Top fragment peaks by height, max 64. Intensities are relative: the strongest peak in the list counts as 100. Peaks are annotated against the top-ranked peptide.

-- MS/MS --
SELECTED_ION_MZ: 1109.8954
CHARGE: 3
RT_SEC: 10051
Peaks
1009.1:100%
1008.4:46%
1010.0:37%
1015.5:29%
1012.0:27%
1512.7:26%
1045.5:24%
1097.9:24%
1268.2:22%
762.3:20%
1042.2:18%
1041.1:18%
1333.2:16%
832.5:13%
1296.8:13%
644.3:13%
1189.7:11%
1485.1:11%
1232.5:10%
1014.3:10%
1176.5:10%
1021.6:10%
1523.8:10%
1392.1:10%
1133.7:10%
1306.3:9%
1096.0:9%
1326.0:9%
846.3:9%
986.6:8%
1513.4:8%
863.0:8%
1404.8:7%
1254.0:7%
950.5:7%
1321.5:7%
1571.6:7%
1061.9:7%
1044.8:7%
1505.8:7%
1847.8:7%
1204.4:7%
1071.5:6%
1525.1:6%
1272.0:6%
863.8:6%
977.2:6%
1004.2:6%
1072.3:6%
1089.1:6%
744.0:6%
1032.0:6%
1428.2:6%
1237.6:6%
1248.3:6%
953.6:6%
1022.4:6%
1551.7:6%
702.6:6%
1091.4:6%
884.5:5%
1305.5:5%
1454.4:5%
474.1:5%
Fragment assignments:
mz,ion
474.1,y4
644.3,y6
832.5,y8
846.3,y16++
950.5,y18-H2O++
953.6,b15-H2O++
986.6,b7
1012.0,b16++
1089.1,y20-H2O++
1097.9,y20++
1133.7,b8
1176.5,y11
1268.2,b21-H2O++
1296.8,b9
1305.5,y12
1404.8,y13
1428.2,b24++
1454.4,b25-H2O++
1505.8,b11-H2O
1523.8,b11
ID: [+229.1629]-DLTINSLFYNINTGQVEDQTGMGLADLR
Conf.: 0.90
Modified residues: a TMT 6/10/11-plex tag on the N-terminus
Theoretical neutral mass: 3326.6656 Da
Error: -0.4 ppm
Share of listed intensity explained: 27%
Bonds covered: 11 of 27
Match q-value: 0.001
Organism: Paratrimastix pyriformis
Order not shown by the fragments: D1-L7, N10-I11, T13-Q15, D18-T20, G21-M22, G23-L24, A25-R28

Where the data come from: Biological source: Paratrimastix pyriformis. Experimental condition: material: cells; tmt channels: differential centrifugation subcellular fractions (LOPIT). Protein cleavage by trypsin. How were the spectra acquired? On Orbitrap Fusion, using CID. Low-resolution MS/MS; allow 0.5 m/z on fragment masses.